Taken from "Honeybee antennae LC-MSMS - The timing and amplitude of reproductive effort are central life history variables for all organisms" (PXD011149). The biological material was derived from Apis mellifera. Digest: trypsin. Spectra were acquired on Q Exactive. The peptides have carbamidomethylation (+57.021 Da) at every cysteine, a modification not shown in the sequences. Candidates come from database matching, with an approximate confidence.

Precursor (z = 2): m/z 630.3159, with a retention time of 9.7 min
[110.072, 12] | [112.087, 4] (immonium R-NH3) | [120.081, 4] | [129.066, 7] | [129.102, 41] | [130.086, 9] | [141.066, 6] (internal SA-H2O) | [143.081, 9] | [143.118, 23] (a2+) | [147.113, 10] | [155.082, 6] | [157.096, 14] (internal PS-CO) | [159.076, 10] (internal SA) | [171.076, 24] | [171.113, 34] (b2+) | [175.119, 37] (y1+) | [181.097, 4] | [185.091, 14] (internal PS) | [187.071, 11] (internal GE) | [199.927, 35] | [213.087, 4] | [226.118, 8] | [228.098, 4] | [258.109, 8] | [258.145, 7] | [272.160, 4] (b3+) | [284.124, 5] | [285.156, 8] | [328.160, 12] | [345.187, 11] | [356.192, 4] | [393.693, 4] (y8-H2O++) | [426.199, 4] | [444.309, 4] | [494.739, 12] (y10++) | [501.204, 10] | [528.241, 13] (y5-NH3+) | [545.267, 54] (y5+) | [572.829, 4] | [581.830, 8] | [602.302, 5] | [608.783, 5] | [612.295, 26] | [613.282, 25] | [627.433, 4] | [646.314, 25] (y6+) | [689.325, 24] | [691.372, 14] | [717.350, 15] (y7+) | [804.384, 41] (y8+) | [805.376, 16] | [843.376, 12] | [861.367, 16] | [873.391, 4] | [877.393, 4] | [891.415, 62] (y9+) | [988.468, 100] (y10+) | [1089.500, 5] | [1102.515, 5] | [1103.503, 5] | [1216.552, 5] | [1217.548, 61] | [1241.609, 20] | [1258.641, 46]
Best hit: AVTPSSATPSGER [0.99]
PTMs: none; Formula: C51H86N16O21; Calculated mass: 1258.6153 Da; Precursor mass error: +1.5 ppm; Share of listed intensity explained: 46%; Backbone bonds with an ion: 8 of 12; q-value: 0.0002; Protein's organism: Apis mellifera; Order not shown by the fragments: A1-V2, P9-E12